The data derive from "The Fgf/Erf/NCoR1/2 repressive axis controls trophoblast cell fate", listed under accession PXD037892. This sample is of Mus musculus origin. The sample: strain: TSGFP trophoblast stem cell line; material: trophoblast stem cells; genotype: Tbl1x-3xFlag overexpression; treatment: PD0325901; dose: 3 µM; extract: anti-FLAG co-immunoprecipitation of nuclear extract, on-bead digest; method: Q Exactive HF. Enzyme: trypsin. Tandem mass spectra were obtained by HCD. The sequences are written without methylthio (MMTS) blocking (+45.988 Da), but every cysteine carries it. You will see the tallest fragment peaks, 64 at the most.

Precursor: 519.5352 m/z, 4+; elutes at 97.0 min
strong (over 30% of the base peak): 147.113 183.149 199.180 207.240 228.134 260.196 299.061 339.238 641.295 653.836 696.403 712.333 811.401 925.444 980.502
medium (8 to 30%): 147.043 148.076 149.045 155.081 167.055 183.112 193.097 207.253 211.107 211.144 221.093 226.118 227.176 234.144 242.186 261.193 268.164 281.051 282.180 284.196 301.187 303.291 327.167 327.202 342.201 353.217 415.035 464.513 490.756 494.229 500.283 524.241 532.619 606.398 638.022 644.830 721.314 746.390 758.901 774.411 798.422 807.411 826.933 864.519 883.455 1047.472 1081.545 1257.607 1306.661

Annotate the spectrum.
{"y1+ +K": 147.11, "y2+ +L": 260.20, "y6+": 746.39, "y7+ +H": 883.46, "y8+ +P": 980.50, "y8++": 490.76, "y9+ +T": 1081.55, "y11+ +PQ": 1306.66, "y11++": 653.84, "y13++ +PL": 758.90, "y16++++ +PLK": 464.51, "y17+++ +G": 638.02, "b2+ +YG": 221.09, "y2-H2O+": 242.19, "y11-H2O++": 644.83, "a2+": 193.10, "int(GPL)": 268.16, "int(PQT)": 327.17, "int(PLK)": 339.24, "int(PHLEED)": 721.31}

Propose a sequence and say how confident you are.
YGPLKPLPQTPHLEEDLK (prob. 99%)